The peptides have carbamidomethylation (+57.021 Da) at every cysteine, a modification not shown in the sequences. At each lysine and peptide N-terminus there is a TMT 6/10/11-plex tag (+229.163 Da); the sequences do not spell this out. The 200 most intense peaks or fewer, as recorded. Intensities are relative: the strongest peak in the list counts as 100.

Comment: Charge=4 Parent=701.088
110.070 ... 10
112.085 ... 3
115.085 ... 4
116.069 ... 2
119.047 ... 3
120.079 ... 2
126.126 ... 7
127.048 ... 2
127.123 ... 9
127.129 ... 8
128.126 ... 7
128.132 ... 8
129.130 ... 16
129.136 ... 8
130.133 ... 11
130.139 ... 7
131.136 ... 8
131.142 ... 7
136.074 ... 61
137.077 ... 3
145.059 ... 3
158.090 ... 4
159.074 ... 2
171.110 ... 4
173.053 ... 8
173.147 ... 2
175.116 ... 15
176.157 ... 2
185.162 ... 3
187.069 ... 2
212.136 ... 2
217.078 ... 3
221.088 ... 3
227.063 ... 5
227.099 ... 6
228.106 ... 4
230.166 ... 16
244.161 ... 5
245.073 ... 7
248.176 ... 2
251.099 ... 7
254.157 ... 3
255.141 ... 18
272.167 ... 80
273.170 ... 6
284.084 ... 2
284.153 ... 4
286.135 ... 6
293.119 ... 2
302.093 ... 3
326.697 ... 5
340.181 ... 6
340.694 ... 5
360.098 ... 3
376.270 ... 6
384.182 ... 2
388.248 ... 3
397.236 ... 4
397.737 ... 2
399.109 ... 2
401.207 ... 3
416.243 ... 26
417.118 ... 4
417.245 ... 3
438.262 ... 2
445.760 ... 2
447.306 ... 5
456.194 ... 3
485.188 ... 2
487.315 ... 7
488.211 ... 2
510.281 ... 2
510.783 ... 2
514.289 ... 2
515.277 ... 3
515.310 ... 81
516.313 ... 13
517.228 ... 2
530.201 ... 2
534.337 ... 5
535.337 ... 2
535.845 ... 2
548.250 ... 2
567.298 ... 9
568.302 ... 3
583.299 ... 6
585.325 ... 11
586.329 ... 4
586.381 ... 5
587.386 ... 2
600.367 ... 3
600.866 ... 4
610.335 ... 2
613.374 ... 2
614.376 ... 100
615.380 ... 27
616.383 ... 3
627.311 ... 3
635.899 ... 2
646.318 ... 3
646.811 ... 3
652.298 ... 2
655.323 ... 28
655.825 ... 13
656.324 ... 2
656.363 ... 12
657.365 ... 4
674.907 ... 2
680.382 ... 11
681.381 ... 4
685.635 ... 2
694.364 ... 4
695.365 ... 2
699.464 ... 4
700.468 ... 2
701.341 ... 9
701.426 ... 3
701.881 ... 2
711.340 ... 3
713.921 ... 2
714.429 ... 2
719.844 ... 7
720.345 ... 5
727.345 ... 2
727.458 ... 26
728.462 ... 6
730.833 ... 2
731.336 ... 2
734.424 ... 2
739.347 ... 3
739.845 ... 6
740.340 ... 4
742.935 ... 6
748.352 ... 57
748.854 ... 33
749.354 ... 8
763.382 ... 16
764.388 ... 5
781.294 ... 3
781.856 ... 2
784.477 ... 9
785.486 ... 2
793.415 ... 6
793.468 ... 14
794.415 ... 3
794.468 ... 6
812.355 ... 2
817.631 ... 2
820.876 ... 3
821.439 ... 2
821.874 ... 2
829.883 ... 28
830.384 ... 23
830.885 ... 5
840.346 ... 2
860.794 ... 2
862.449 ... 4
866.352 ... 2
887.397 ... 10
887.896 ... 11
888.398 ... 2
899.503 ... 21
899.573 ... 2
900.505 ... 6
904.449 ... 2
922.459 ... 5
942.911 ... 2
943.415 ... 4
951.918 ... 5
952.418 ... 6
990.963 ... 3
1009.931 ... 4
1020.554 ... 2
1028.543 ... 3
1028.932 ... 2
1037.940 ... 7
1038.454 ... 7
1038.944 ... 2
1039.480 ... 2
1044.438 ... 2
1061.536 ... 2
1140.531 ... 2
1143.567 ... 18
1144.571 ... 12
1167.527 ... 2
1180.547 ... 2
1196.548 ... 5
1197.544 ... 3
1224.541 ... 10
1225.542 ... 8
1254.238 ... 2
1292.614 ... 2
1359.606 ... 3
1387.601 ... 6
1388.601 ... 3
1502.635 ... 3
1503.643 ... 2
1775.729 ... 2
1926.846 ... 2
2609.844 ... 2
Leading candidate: WVVIGDEN[Deamidated]YGEGSSREHAALEPR
Probability correct: 99%
Lower-ranked matches: none
Modifications: deamidation on N8; Chemical formula: C119[13C]4H186N33[15N]O41; Calculated mass: 2800.3619 Da; Intensity explained: 77%; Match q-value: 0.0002; Protein: Aconitate hydratase, mitochondrial (Aco2, Q99KI0); Location: 657-679; Measured neutral mass: 2800.323 Da; Stretches of unproven order: G12-S13, S14-R15
Peak annotations: b3 = 614.376; b2 = 515.310; y2 = 272.167; Y immonium = 136.074; y14 2+ = 748.352; y14 2+ 13C = 748.854; y15 2+ = 829.883; y12 2+ = 655.323; b3 13C = 615.380; b4 = 727.458; b1 = 416.243; y15 2+ 13C = 830.384; b6 = 899.503; b8 = 1143.567; y2-NH3 = 255.141; tag reporter = 129.130; intact tag = 230.166; y1 = 175.116; b2 13C = 516.313; y12 2+ 13C = 655.825; y6 = 656.363; b8 13C = 1144.571; y5 = 585.325; tag reporter = 130.133; y16 2+ 13C = 887.896; H immonium = 110.070; y16 2+ = 887.397; tag reporter = 127.123; b5 = 784.477; internal-GD = 173.053; tag reporter = 128.132; tag reporter = 127.129; tag reporter = 131.136; tag reporter = 129.136; y14 2+ 13C2 = 749.354; internal-DE = 245.073; tag reporter = 128.126; y13 2+ = 719.844; tag reporter = 131.142; tag reporter = 126.126; tag reporter = 130.139; y19 2+ = 1037.940; a2 = 487.315; y7 = 793.415; internal-IGD = 286.135; internal-EP = 227.099; y14-NH3 2+ = 739.845; y17 2+ 13C = 952.418; b6 13C = 900.505; internal-LEP = 340.181; y2 13C = 273.170; b4 13C = 728.462; y10 2+ = 583.299; a3 = 586.381; y15 2+ 13C2 = 830.885; y17 2+ = 951.918; internal-DE-H2O = 227.063; y8 = 922.459; y13 2+ 13C = 720.345; internal-GDEN[Deamidated] = 417.118; y14-NH3 2+ 13C = 740.340; y17-H2O 2+ 13C = 943.415; internal-IG = 171.110; y5 13C = 586.329; y1-NH3 = 158.090; a4 = 699.464; y6 13C = 657.365; Y immonium 13C = 137.077; y3 = 401.207; b7 = 1028.543; b1 13C = 417.245; internal-GDE = 302.093; R-NH3 immonium = 112.085; a1 = 388.248; b3 13C2 = 616.383; internal-YG = 221.088; y2-H2O = 254.157; y7 13C = 794.415; y12-H2O 2+ = 646.318; internal-DEN[Deamidated] = 360.098; y14-H2O 2+ = 739.347; internal-DE-CO = 217.078; y12-NH3 2+ = 646.811; internal-GS = 145.059; y15-H2O 2+ = 820.876; y4 = 514.289; y12 2+ 13C2 = 656.324; internal-GE = 187.069; y16 2+ 13C2 = 888.398; internal-GDE-H2O = 284.084; internal-GS-H2O = 127.048; y8-H2O = 904.449; y3-NH3 = 384.182; internal-GE-CO = 159.074; y9-NH3 = 1061.536; a3 13C = 587.386; y17-H2O 2+ = 942.911; a4 13C = 700.468; y19-H2O 2+ = 1028.932; b5 13C = 785.486; y12-NH3 = 1292.614

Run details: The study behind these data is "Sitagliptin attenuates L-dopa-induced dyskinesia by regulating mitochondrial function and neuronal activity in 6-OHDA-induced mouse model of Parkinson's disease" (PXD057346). Sample species: Mus musculus. Recorded for this sample: run type: fraction series; material: striatum; mixed conditions: vehicle + L-dopa and sitagliptin + L-dopa; fraction: fraction 05. The proteins were cleaved with trypsin. Fragmentation: HCD; instrument: Orbitrap Exploris 240.